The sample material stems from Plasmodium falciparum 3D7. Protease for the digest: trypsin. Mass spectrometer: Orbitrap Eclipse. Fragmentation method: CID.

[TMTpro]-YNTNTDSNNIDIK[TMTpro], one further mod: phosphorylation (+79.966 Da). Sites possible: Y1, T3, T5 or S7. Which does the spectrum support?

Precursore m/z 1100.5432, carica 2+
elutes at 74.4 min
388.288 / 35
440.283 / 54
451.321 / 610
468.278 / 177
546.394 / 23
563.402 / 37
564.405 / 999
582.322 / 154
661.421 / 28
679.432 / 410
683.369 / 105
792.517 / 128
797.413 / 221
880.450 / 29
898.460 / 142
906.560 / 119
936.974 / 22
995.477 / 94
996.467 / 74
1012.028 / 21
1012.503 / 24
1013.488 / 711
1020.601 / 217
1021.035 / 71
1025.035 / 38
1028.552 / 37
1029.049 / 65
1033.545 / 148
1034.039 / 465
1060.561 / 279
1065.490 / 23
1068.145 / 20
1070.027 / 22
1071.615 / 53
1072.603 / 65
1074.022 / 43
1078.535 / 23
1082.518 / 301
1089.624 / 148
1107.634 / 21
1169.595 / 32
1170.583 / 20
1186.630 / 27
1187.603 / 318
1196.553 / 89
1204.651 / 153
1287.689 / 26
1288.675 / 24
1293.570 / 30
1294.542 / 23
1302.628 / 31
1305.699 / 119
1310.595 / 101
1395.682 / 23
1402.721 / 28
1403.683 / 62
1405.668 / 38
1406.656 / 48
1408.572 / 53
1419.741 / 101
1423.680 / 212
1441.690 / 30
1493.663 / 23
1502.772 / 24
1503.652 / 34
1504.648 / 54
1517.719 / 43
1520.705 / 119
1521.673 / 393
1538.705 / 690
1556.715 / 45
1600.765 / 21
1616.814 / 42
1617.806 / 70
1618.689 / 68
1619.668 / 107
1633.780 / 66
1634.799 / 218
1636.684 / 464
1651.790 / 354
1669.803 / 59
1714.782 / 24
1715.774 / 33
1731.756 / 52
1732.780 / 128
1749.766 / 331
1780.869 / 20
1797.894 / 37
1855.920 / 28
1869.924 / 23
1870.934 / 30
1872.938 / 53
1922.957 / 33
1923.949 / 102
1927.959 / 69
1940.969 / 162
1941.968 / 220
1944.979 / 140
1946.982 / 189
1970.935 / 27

Site assignment: S7 ([TMTpro]-YNTNTDS[Phospho]NNIDIK[TMTpro]). Localization to S7 is in line with b5+ at 898.460, b6+ at 1013.488 and y7+ at 1187.603; localization to T5 is not. Checked against b4+ at 797.413, b6+ at 1013.488 and y7+ at 1187.603: S7 fits, no fit for T3. b4+ at 797.413, b6+ at 1013.488 and y7+ at 1187.603 will fit S7 but will not fit Y1.

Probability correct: 99%
Fragment annotation: {"a1+": 440.283, "y1+": 451.321, "b1+": 468.278, "y2-H2O+": 546.394, "y2+": 564.405, "b2+": 582.322, "y3-H2O+": 661.421, "y3+": 679.432, "b3+": 683.369, "y4+": 792.517, "b4+": 797.413, "b5-H2O+": 880.450, "b5+": 898.460, "y5+": 906.560, "b6-H2O+": 995.477, "b6-NH3+": 996.467, "b6+": 1013.488, "y6+": 1020.601, "b7-H3PO4+": 1082.518, "y7-H3PO4+": 1089.624, "y7-H2O+": 1169.595, "y7-NH3+": 1170.583, "y7+": 1187.603, "b8-H3PO4+": 1196.553, "y8-H3PO4+": 1204.651, "y8+": 1302.628, "y9-H3PO4+": 1305.699, "b9-H3PO4+": 1310.595, "y9+": 1403.683, "b9+": 1408.572, "y10-H3PO4+": 1419.741, "b10-H3PO4+": 1423.680, "b10-H2O+": 1503.652, "b10-H2O+ M+1": 1504.648, "y10+": 1517.719, "b11-H3PO4+": 1538.705, "y11-H2O+": 1600.765, "b11-NH3+": 1619.668, "b11+": 1636.684, "b12-H3PO4+": 1651.790, "y12-NH3+": 1715.774, "b12-H2O+": 1731.756, "b12+": 1749.766}